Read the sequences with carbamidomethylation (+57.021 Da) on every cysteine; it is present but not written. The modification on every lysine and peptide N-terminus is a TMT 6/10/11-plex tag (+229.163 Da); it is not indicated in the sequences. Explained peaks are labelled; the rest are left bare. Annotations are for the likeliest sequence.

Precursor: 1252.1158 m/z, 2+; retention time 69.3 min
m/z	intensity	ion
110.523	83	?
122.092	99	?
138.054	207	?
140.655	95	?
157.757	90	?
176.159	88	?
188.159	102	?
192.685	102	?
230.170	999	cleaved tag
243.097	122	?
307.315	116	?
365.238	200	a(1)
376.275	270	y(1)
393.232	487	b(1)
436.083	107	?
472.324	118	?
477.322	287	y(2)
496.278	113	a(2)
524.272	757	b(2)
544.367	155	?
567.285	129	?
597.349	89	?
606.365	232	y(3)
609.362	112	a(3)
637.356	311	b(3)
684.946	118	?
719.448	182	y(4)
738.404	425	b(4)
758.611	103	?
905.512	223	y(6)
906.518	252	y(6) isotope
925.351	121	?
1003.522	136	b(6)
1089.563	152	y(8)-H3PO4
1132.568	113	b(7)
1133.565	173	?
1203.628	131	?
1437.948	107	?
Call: YMLTHQELAS(ph)DGEIETK, 99%
PTMs: phosphorylation on S10 | Calculated mass: 2502.2119 Da | Error: +2.1 ppm | Share of listed intensity explained: 68% | Bonds covered: 11 of 16 | Protein match: Kinesin-like protein KIF23 (KIF23, Q02241) | Position in protein: 858-874 | Stretches of unproven order: H5-Q6, L8-D11, G12-E13

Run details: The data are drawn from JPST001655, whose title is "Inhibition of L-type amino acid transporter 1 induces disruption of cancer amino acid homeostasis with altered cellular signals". The specimen is from Homo sapiens. Experimental condition: material: biliary tract cancer cells; strain: KKU-100; time: 30 min; extract: Fe(III)-IMAC phosphopeptide enrichment. Protein cleavage by trypsin. MS instrument: Q Exactive.